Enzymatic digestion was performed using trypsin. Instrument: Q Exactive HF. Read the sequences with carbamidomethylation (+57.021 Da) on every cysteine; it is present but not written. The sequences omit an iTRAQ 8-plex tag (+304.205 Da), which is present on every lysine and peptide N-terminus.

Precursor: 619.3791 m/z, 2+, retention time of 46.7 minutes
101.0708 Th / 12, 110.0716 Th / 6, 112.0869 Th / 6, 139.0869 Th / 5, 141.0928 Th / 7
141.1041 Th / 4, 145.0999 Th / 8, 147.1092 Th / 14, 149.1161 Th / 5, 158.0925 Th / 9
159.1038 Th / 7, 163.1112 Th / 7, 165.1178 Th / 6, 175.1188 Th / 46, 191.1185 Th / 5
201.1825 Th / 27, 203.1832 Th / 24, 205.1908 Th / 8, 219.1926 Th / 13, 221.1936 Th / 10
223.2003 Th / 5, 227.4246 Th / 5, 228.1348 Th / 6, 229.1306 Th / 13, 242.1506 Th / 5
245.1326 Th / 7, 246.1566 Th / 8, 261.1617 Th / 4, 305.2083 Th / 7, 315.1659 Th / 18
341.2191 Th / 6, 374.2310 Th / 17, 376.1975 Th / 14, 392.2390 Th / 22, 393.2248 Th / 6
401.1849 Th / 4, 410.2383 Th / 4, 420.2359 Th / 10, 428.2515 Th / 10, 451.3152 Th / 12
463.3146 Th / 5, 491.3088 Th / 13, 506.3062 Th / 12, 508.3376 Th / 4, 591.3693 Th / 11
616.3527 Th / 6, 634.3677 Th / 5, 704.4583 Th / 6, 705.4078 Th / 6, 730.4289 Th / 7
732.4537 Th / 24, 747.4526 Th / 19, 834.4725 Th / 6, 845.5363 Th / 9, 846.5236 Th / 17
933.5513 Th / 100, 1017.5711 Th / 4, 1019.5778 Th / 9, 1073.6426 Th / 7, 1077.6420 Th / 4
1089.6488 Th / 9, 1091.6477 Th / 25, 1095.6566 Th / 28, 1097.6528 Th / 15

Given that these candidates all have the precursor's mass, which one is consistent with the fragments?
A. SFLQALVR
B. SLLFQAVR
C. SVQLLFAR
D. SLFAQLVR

Choice C (SVQLLFAR). Ion matches (b and y): 3 for A, 3 for B, 11 for C and 3 for D.

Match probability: 99%
Interpreted peaks:
175.1188,y1
246.1566,y2
393.2248,y3
506.3062,y4
747.4526,y6
374.2310,y6^2
846.5236,y7
392.2390,b1
491.3088,b2
732.4537,b4
845.5363,b5
158.0925,y1-NH3
229.1306,y2-NH3
376.1975,y3-NH3
730.4289,y6-NH3
463.3146,a2
591.3693,a3
704.4583,a4
341.2191,int. VQL
101.0708,imm. Q
112.0869,imm. R-NH3